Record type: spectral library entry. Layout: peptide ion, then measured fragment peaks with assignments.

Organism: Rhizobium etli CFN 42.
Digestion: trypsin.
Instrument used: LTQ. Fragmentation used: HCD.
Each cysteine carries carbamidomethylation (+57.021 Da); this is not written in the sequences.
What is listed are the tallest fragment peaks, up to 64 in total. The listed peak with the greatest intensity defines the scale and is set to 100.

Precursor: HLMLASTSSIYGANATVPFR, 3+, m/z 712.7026
110.0717 20 H immonium
120.0812 34 F immonium
129.1106 51
136.0762 54 Y immonium
173.1284 8
175.1194 35 y1
178.2649 91
185.1653 7
221.0927 10 int. YG
251.1510 19 b2
364.1803 8 b3-18
368.6954 20 b7-18(2+)
402.2141 14 y3-17
403.2050 17 int. MLAS
419.2412 78 y3
437.2475 23
446.7229 15
455.2054 9
455.7279 10 b9-18(2+)
495.2757 8 b4
504.7227 7
512.2702 8 b10-18(2+)
518.3099 24 y4
546.2421 16
555.2462 9
566.3129 22 b5
591.3135 11
599.3372 7
619.3575 46 y5
635.3343 12 b6-18
640.2994 12
653.3461 13 b6
661.4089 13
662.3472 14
690.3957 28 y6
690.8748 11
691.3197 7
736.3813 8 b7-18
757.8561 9
761.4176 16
776.4404 11
804.4397 41 y7
823.4172 14 b8-18
851.4681 9
865.8929 10
873.4900 35
875.4738 20 y8
877.9631 8 y17(2+)
892.4352 21
910.4468 56 b9-18
915.4672 14 y9-17
916.9219 9
917.5095 24
928.4557 25 b9
932.4966 100 y9
934.4395 22
941.4641 7
1022.6072 8
1023.5228 28 b10-18
1041.5444 18 b10
1078.5237 11
1087.0569 8
1095.5598 76 y10
1204.6017 12 b11
Assignment confidence: very strong, 99%

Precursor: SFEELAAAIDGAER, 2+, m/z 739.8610
120.0812 13 F immonium
129.1106 37
136.0762 9
146.1370 4
159.0922 31
173.1290 10
175.1194 17 y1
178.2653 50
201.1240 8
207.1133 35 a2
235.1082 28 b2
241.0822 5 int. EE-18
247.1119 6
259.0933 18 int. EE
259.2218 12
274.1192 13
275.1067 5
277.1191 7 int. FE
284.1037 5
287.2167 6
302.1145 16
319.1736 13
340.1619 6
346.1420 8 b3-18
364.1507 17 b3
372.1788 7 int. EEL
374.2482 15
406.1599 7 int. FEE
432.2211 43 y4
434.1996 8
475.1838 6 b4-18
493.1941 16 b4
547.2480 22 y5
571.2582 6
578.2839 5 a5
588.2642 6 b5-18
600.3837 9
606.2786 5 b5
659.3039 5 b6-18
660.3327 29 y6
677.3154 5 b6
708.3176 8
715.4103 7
731.3699 54 y7
748.3492 6 b7
758.3787 4
802.4069 77 y8
816.4263 7
821.4073 7
844.4567 10
856.4396 5
864.4487 12
864.9532 22
873.4442 100 y9
967.5051 5
986.5289 36 y10
991.5242 36
1031.5028 12
1104.6083 22
1115.5728 23 y11
1144.6213 7
1244.6147 15 y12
1276.6628 5
1277.7356 10
Assignment confidence: very strong, 99%